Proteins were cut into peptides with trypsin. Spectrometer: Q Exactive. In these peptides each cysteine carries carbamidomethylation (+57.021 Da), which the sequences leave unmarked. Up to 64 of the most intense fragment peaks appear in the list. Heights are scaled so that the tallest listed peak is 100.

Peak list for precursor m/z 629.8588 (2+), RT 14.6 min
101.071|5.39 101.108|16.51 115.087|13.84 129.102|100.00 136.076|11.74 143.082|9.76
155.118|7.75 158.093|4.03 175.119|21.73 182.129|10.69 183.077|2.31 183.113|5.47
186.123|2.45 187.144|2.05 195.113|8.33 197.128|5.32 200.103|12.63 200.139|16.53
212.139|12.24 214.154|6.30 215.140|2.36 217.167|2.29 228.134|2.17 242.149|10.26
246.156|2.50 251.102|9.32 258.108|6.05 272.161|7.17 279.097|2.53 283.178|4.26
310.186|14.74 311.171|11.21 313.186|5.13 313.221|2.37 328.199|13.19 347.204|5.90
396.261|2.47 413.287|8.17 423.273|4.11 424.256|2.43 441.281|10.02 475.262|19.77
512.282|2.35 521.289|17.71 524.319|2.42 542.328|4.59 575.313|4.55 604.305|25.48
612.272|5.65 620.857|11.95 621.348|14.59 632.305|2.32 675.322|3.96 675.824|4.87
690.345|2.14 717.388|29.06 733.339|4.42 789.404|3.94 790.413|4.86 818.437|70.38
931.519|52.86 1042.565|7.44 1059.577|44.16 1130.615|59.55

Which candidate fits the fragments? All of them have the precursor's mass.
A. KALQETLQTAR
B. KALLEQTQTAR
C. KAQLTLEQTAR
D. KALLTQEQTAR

C, i.e. KAQLTLEQTAR. How many b and y ions does each candidate match? 10 for A, 8 for B, 14 for C and 9 for D.

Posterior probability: 99%
Fragment ions:
- y1, 175.119
- y2, 246.156
- y3, 347.204
- y4, 475.262
- y5, 604.305
- y6, 717.388
- y7, 818.437
- y8, 931.519
- y9, 1059.577
- y10, 1130.615
- b2, 200.139
- b3, 328.199
- b4, 441.281
- b5, 542.328
- y1-17, 158.093
- y9-18^2+, 521.289
- b2-18, 182.129
- b2-17, 183.113
- b3-18, 310.186
- b3-17, 311.171
- b4-18, 423.273
- b4-17, 424.256
- b5-18, 524.319
- a1, 101.108
- a4, 413.287
- precursor-18^2+, 620.857
- precursor-17^2+, 621.348
- int(LT-28), 187.144
- int(LT-18), 197.128
- int(AQ), 200.103
- int(QL-28), 214.154
- int(LT), 215.140
- int(QL), 242.149
- int(EQ), 258.108
- int(AQL), 313.186
- Q immonium, 101.071